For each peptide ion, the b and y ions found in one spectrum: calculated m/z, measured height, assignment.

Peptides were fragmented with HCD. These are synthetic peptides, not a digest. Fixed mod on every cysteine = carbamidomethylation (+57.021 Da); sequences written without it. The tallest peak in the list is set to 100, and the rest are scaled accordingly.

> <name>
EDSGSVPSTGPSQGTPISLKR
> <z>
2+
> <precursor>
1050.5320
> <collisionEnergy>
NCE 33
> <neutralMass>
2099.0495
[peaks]
(175.119, 9) "y1";
(245.077, 3) "b2";
(303.214, 4) "y2";
(332.109, 2) "b3";
(389.130, 2) "b4";
(416.298, 3) "y3";
(476.162, 10) "b5";
(503.330, 9) "y4";
(575.231, 8) "b6";
(592.343, 3) "y11^2";
(620.854, 5) "y12^2";
(671.378, 7) "y13^2";
(713.467, 23) "y6";
(714.894, 4) "y14^2";
(763.420, 100) "y15^2";
(812.954, 8) "y16^2";
(814.515, 3) "y7";
(856.471, 1) "y17^2";
(871.536, 16) "y8";
(884.981, 2) "y18^2";
(928.497, 7) "y19^2";
(999.595, 4) "y9";
(1086.627, 2) "y10";
(1183.679, 13) "y11";
(1240.701, 23) "y12";
(1341.749, 7) "y13";
(1428.781, 5) "y14";
(1525.833, 52) "y15"
END

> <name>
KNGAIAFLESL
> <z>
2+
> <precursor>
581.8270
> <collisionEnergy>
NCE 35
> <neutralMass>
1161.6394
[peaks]
(132.102, 49) "y1";
(219.134, 100) "y2";
(300.167, 1) "b3";
(348.177, 5) "y3";
(351.700, 5) "b7^2";
(371.204, 5) "b4";
(408.242, 2) "b8^2";
(461.261, 5) "y4";
(484.288, 17) "b5";
(555.325, 30) "b6";
(702.393, 73) "b7";
(815.477, 33) "b8";
(944.520, 21) "b9";
(1031.552, 5) "b10"
END

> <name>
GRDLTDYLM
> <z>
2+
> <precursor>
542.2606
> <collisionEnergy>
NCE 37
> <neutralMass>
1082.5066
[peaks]
(150.058, 23) "y1";
(214.130, 1) "b2";
(263.142, 6) "y2";
(329.157, 3) "b3";
(442.241, 2) "b4";
(543.289, 2) "b5";
(658.315, 100) "b6";
(821.379, 40) "b7";
(934.463, 6) "b8"
END

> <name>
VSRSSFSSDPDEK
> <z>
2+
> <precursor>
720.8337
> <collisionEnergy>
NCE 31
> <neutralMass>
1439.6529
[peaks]
(147.113, 17) "y1";
(276.155, 27) "y2";
(343.209, 2) "b3";
(391.182, 4) "y3";
(477.220, 2) "b9^2";
(488.235, 77) "y4";
(664.341, 2) "b6";
(751.373, 2) "b7";
(838.405, 3) "b8";
(953.432, 100) "b9";
(1165.512, 27) "b11";
(1294.555, 8) "b12"
END

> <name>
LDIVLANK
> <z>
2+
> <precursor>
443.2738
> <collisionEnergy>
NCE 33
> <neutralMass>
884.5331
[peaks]
(147.113, 26) "y1";
(229.118, 76) "b2";
(261.156, 70) "y2";
(332.193, 69) "y3";
(342.202, 18) "b3";
(386.732, 3) "y7^2";
(441.271, 17) "b4";
(445.277, 100) "y4";
(544.345, 75) "y5";
(657.429, 49) "y6";
(739.435, 2) "b7";
(772.456, 76) "y7"
END

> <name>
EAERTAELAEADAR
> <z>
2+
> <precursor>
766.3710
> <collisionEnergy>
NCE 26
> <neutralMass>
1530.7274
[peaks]
(175.119, 4) "y1";
(246.156, 100) "y2";
(432.220, 8) "y4";
(486.231, 3) "b4";
(601.810, 10) "y11^2";
(632.300, 2) "y6";
(701.850, 14) "y13^2";
(745.384, 8) "y7";
(787.358, 6) "b7";
(900.442, 2) "b8";
(945.464, 3) "y9";
(1046.511, 4) "y10";
(1100.522, 6) "b10";
(1286.586, 71) "b12"
END

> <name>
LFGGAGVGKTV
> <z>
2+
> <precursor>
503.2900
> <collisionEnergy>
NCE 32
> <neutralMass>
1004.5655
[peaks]
(118.086, 5) "y1";
(219.134, 12) "y2";
(261.160, 29) "b2";
(318.181, 5) "b3";
(347.229, 9) "y3";
(375.203, 2) "b4";
(404.250, 31) "y4";
(444.751, 2) "b10^2";
(446.748, 4) "y10^2";
(503.319, 14) "y5";
(560.340, 22) "y6";
(602.330, 1) "b7";
(631.377, 10) "y7";
(688.399, 14) "y8";
(745.420, 100) "y9";
(787.446, 1) "b9";
(888.494, 2) "b10";
(892.489, 31) "y10"
END

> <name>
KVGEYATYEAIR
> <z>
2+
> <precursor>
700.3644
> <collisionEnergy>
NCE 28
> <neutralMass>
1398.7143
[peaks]
(228.171, 18) "b2";
(285.192, 3) "b3";
(359.240, 8) "y3";
(414.235, 11) "b4";
(488.283, 4) "y4";
(577.298, 6) "b5";
(636.317, 4) "y11^2";
(648.335, 5) "b6";
(651.346, 7) "y5";
(749.383, 3) "b7";
(752.394, 17) "y6";
(823.431, 30) "y7";
(986.494, 34) "y8";
(1041.489, 3) "b9";
(1112.526, 3) "b10";
(1115.537, 7) "y9";
(1172.558, 100) "y10";
(1225.610, 3) "b11";
(1271.627, 33) "y11"
END

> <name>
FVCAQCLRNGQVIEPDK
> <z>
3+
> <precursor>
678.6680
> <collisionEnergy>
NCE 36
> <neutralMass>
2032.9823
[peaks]
(147.113, 19) "y1";
(247.144, 16) "b2";
(262.140, 20) "y2";
(359.193, 100) "y3";
(407.175, 7) "b3";
(488.235, 10) "y4";
(578.309, 2) "y10^2";
(601.319, 8) "y5";
(700.388, 4) "y6";
(714.867, 6) "y12^2";
(778.896, 6) "y13^2";
(814.415, 13) "y14^2";
(894.430, 24) "y15^2";
(943.964, 4) "y16^2";
(999.511, 3) "y9"
END

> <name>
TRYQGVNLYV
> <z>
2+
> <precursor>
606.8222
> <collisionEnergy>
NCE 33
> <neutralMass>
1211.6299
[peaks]
(118.086, 7) "y1";
(258.156, 4) "b2";
(281.150, 29) "y2";
(353.188, 3) "b6^2";
(410.209, 8) "b7^2";
(421.219, 2) "b3";
(466.751, 20) "b8^2";
(549.278, 10) "b4";
(606.299, 13) "b5";
(705.368, 22) "b6";
(792.425, 2) "y7";
(819.411, 100) "b7";
(932.495, 77) "b8";
(1095.558, 10) "b9"
END

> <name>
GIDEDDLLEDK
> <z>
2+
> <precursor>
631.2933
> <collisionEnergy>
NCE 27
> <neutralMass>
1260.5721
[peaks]
(147.113, 4) "y1";
(171.113, 54) "b2";
(262.140, 19) "y2";
(286.140, 23) "b3";
(391.182, 19) "y3";
(415.182, 4) "b4";
(504.266, 17) "y4";
(530.209, 2) "b5";
(546.241, 4) "y9^2";
(617.350, 10) "y5";
(645.236, 2) "b6";
(732.377, 12) "y6";
(758.320, 3) "b7";
(847.404, 29) "y7";
(976.447, 20) "y8";
(1091.474, 100) "y9"
END

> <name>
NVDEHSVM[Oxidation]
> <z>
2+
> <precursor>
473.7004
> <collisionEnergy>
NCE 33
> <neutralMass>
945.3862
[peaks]
(166.053, 85) "y1";
(214.119, 26) "b2";
(265.122, 7) "y2";
(352.154, 10) "y3";
(489.213, 28) "y4";
(595.247, 4) "b5";
(618.255, 20) "y5";
(682.279, 6) "b6";
(733.282, 100) "y6";
(832.351, 7) "y7"
END